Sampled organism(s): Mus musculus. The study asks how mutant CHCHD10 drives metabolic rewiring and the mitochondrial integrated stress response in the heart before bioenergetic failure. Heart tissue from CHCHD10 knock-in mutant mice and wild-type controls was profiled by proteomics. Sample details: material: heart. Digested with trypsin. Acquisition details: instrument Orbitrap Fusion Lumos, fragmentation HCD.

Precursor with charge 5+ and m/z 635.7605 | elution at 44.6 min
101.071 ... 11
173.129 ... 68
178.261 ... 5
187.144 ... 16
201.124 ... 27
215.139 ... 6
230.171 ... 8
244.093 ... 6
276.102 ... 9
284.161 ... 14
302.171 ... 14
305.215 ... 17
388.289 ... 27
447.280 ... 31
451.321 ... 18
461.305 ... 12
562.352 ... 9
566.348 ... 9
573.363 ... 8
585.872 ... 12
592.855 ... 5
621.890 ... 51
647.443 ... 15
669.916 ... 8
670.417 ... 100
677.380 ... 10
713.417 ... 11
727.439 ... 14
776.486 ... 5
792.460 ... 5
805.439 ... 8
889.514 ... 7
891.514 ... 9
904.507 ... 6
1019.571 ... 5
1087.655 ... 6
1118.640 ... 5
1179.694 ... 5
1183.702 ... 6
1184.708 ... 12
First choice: TVTIK[TMTpro]EDQVM[Oxidation]QQNPPK[TMTpro]FDK[TMTpro]
Est. probability: 0.99
Also possible: none close
Backbone bonds with an ion: 9 of 18
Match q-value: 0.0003
From protein: Myosin-6 (Myh6, Q02566)
Organism: Mus musculus
Precursor neutral mass: 3173.766 Da
Peak identities:
  451.321 y1
  566.348 y2
  713.417 y3
  573.363 y4²⁺
  621.890 y5²⁺
  670.417 y6²⁺
  447.280 y6³⁺
  727.439 y7²⁺
  201.124 b2
  302.171 b3
  284.161 b3-H2O
  173.129 a2
  187.144 int TI-CO
  215.139 int TI
  244.093 int DQ
  276.102 int M[Oxidation]Q
  562.352 int K[TMTpro]E
  647.443 int TIK[TMTpro]
  677.380 int K[TMTpro]ED
  776.486 int TIK[TMTpro]E
  792.460 int PK[TMTpro]FD
  805.439 int K[TMTpro]EDQ
  889.514 int PPK[TMTpro]FD
  101.071 imm(Q)
  305.215 tag ion